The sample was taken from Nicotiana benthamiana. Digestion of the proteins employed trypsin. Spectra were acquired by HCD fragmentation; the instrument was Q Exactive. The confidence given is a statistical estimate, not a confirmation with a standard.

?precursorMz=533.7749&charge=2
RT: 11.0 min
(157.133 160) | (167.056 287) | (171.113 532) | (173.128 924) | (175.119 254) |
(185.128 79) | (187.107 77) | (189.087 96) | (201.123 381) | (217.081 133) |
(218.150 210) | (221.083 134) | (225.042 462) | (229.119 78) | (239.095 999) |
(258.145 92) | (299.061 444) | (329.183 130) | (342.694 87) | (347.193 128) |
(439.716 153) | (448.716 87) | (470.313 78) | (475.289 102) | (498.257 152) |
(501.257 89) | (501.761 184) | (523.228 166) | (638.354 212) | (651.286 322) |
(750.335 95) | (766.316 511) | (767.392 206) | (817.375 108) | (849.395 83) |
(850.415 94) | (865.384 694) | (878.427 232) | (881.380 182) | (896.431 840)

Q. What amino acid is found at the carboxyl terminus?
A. The residue is lysine (K).

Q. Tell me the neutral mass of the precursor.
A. Subtract 1.00728 from the m/z and multiply the result by 2: 1065.535 Da.

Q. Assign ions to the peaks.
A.
| m/z | ion |
|---|---|
| 157.13 | a2 |
| 185.13 | b2 |
| 201.12 | y2-NH3 |
| 218.15 | y2 |
| 329.18 | y3-H2O |
| 347.19 | y3 |
| 475.29 | y4 |
| 498.26 | y8^2 |
| 638.35 | y5 |
| 767.39 | y6 |
| 849.40 | b7 |

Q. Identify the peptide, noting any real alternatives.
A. AIDEYKEAK, probability 0.99

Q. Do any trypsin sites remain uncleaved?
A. Missed sites: 1, after K6.

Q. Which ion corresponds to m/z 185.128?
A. m/z 185.128 = b2; the first 2 residues (AI), charge 1+.

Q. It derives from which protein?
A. Inactive serine/threonine-protein kinase At1g67470-like (LOC104242716, A0A1U7YBC7, Nicotiana sylvestris), residues 31 to 39.